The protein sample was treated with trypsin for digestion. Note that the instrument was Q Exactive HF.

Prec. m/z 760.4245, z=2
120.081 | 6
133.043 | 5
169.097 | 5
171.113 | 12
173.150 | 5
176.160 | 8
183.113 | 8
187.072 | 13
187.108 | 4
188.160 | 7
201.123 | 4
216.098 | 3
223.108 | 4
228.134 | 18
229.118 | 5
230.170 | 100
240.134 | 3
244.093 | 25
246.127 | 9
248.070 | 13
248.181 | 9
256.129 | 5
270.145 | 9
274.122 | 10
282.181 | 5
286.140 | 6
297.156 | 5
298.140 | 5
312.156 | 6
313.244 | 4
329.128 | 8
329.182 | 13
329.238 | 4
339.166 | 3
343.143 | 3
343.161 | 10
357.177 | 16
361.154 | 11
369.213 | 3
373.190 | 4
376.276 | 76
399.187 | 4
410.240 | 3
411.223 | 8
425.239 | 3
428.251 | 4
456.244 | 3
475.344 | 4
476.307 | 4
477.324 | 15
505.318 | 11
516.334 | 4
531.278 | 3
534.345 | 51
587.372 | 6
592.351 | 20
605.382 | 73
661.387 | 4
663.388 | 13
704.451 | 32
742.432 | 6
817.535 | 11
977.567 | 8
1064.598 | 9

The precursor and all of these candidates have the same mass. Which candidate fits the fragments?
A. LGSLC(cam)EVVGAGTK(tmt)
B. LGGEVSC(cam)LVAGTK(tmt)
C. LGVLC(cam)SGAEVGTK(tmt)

The answer is B.

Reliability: 99%
Matched peaks: immonium C(cam) = 133.04 | internal-VS-18 = 169.10 | b2 = 171.11 | internal-GE = 187.07 | internal-VS = 187.11 | internal-EV-28 = 201.12 | b3 = 228.13 | internal-EV = 229.12 | cleaved tag = 230.17 | internal-GGE = 244.09 | internal-C(cam)L-28 = 246.13 | internal-SC(cam) = 248.07 | internal-C(cam)L = 274.12 | internal-GEV = 286.14 | a4 = 329.18 | b4-18 = 339.17 | internal-SC(cam)L-18 = 343.14 | internal-GGEV = 343.16 | b4 = 357.18 | internal-SC(cam)L = 361.15 | internal-C(cam)LV = 373.19 | y1 = 376.28 | a5 = 428.25 | b5 = 456.24 | y2 = 477.32 | y3-18 = 516.33 | y3 = 534.35 | y4-18 = 587.37 | y4 = 605.38 | y5 = 704.45 | y6 = 817.54 | y7 = 977.57 | y8 = 1064.60